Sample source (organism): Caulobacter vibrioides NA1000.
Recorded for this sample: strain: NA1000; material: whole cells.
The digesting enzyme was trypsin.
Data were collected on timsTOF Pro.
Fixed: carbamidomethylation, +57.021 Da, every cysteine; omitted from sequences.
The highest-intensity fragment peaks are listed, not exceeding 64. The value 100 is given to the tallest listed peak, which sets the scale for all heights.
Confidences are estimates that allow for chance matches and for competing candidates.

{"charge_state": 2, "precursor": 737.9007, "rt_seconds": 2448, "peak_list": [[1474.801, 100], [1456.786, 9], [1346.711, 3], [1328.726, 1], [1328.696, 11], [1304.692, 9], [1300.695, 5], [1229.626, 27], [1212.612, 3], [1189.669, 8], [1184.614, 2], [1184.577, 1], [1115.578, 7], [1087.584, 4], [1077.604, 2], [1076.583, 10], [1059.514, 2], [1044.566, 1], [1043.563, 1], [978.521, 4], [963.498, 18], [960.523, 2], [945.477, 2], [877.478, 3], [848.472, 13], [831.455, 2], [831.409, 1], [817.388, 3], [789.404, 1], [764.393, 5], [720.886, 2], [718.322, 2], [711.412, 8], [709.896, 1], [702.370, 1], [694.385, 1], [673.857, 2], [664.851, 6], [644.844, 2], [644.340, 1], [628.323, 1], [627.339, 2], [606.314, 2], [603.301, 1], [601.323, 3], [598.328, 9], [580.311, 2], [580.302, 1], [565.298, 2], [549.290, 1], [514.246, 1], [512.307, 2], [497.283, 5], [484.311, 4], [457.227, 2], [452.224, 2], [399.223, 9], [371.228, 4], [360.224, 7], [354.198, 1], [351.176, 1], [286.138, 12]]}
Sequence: GLDLLDHLTHNVK
Posterior probability: 0.99
Modifications: none
Chemical formula: C65H107N19O20
Calculated mass: 1473.7940 Da
Precursor error: -4.8 ppm
Share of listed intensity explained: 85%
Cleavages seen: 11 of 12
Fragment annotation:
precursor: 1474.80
b11: 1229.63
y8: 963.50
y7: 848.47
b3: 286.14
b12: 1328.70
y9: 1076.58
y5: 598.33
y11: 1304.69
b4: 399.22
y10: 1189.67
y6: 711.41
b10: 1115.58
y3: 360.22
b12²⁺: 664.85
a12: 1300.70
b7: 764.39
y4: 497.28
a4: 371.23
a10: 1087.58
a5: 484.31
b9: 978.52
b8: 877.48
b6: 627.34
b5: 512.31
b9-H2O: 960.52
y7-NH3: 831.46
internal THNV: 452.22
b11-H2O²⁺: 606.31
y11-NH3²⁺ isotope: 644.84
internal DLLD: 457.23
y11-NH3²⁺: 644.34
internal HNV: 351.18
y6-NH3: 694.39
b10-H2O²⁺: 549.29